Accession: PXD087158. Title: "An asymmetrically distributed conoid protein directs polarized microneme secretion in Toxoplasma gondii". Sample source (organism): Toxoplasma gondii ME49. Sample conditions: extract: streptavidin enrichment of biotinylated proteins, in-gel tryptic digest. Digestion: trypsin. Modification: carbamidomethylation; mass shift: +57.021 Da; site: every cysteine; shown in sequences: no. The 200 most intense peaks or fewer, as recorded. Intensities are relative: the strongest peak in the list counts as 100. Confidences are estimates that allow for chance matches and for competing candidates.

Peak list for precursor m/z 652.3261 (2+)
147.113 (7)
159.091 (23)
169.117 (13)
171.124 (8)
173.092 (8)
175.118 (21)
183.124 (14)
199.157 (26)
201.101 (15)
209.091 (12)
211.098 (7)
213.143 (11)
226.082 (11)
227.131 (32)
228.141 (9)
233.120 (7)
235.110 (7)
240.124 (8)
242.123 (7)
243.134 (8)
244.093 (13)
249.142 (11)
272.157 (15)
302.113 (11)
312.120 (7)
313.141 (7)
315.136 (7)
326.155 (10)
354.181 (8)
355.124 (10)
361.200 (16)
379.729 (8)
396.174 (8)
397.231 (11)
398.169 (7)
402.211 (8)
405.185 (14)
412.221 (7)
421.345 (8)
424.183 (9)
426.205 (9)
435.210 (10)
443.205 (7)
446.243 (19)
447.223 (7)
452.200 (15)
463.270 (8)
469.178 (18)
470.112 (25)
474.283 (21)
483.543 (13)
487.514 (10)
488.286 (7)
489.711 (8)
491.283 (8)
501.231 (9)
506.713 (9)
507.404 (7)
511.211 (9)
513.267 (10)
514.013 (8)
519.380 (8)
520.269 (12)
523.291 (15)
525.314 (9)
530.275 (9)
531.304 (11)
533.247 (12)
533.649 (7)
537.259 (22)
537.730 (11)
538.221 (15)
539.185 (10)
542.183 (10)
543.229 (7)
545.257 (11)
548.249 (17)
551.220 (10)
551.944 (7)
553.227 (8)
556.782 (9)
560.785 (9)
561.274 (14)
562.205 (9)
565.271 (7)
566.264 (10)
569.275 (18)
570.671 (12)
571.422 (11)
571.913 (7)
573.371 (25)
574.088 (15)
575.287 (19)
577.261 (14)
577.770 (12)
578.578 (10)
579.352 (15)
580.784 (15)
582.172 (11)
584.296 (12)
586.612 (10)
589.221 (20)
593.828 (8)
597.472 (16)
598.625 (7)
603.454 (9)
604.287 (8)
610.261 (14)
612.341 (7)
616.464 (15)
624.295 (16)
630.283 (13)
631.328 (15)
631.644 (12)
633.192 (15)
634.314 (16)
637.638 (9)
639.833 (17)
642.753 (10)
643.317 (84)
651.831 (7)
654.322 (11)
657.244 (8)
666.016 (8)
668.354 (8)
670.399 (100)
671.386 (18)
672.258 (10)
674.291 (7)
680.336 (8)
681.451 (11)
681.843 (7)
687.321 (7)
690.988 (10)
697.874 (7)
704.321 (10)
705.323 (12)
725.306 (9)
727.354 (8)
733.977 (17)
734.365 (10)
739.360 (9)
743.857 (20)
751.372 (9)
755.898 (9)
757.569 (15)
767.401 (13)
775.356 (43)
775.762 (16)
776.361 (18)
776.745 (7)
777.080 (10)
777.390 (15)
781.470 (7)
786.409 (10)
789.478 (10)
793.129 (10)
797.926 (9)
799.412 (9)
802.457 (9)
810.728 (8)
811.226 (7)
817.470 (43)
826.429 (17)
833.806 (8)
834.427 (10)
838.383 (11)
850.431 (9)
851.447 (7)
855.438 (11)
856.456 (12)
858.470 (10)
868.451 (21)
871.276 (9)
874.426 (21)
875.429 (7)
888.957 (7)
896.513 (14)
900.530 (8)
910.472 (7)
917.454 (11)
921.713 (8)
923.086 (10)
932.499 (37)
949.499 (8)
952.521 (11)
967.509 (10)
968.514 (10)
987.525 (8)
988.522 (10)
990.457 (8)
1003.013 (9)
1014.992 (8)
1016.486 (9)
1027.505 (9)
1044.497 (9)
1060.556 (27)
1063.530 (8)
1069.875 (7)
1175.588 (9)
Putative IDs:
- QDQDFPVLWR	near certain
Formula: C60H86N16O17
Monoisotopic mass: 1302.6357 Da
Precursor mass error: +1.5 ppm
Cleavages seen: 8 of 9
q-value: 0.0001
Organism: Toxoplasma gondii
Neutral mass: 1302.638 Da
Residues whose order the peaks leave open: P6-V7
Ions assigned:
159.091  immonium W
175.118  y(1)
226.082  b(2)-H2O
244.093  b(2)
355.124  b(3)-NH3
361.200  y(2)
474.283  y(3)
643.317  parent-H2O++
670.399  y(5)
817.470  y(6)
932.499  y(7)
1060.556  y(8)
1175.588  y(9)